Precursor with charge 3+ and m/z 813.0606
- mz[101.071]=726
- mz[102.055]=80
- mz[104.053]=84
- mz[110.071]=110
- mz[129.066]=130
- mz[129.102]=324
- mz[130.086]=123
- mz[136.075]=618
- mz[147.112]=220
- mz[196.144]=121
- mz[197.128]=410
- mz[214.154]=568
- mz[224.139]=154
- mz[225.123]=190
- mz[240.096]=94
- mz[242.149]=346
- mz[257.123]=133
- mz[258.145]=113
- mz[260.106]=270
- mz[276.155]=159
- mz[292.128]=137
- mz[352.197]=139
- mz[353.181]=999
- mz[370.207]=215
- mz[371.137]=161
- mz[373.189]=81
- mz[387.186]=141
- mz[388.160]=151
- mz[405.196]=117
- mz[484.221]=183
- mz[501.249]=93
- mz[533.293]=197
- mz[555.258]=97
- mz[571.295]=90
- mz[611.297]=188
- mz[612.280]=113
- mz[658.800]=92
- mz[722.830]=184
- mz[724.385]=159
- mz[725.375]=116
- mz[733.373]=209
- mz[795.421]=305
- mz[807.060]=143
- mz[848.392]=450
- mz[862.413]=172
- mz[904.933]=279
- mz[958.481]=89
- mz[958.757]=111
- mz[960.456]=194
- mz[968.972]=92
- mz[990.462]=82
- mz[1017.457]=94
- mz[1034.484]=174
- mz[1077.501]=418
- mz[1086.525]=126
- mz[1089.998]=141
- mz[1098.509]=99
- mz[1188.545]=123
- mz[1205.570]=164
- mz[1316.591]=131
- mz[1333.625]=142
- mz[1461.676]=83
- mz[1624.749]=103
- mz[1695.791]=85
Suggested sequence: QLQMQIAYQQQSQEAEKEEK
Match confidence: 0.99
Lower-ranked matches: -
Modified residues: none
Molecular formula: C102H165N29O38S
Backbone bonds with an ion: 17 of 19
Order not fixed by the main ion series: Q1-L2, A15-E16
Annotation: a(1) = 101.071; imm E = 102.055; imm M = 104.053; y(1)-H2O = 129.102; y(1)-NH3 = 130.086; imm Y = 136.075; y(1) = 147.112; a(2) = 214.154; b(2)-H2O = 224.139; b(2)-NH3 = 225.123; b(2) = 242.149; int(QQ) = 257.123; y(2)-H2O = 258.145; int(QM) = 260.106; y(2) = 276.155; int(YQ) = 292.128; b(3)-H2O = 352.197; b(3)-NH3 = 353.181; b(3) = 370.207; int(LQM) = 373.189; y(3)-H2O = 387.186; y(3) = 405.196; b(4)-NH3 = 484.221; b(4) = 501.249; y(4) = 533.293; b(5)-H2O = 611.297; b(5)-NH3 = 612.280; y(11)-NH3++ = 658.800; y(12)-NH3++ = 722.830; b(6)-H2O = 724.385; y(6) = 733.373; b(7)-H2O = 795.421; precursor-H2O+++ = 807.060; y(14)++ = 848.392; y(7) = 862.413; y(15)++ = 904.933; b(8)-H2O = 958.481; y(16)-NH3++ = 960.456; y(16)++ = 968.972; y(8) = 990.462; y(17)++ = 1034.484; y(9) = 1077.501; b(9)-H2O = 1086.525; y(18)-NH3++ = 1089.998; y(18)++ = 1098.509; y(10)-NH3 = 1188.545; y(10) = 1205.570; y(11)-NH3 = 1316.591; y(11) = 1333.625; y(12) = 1461.676; y(13) = 1624.749; y(14) = 1695.791

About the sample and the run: Source species: Homo sapiens. Experimental condition: material: ejaculated spermatozoa. Protease used: trypsin. Fragmentation was done with HCD.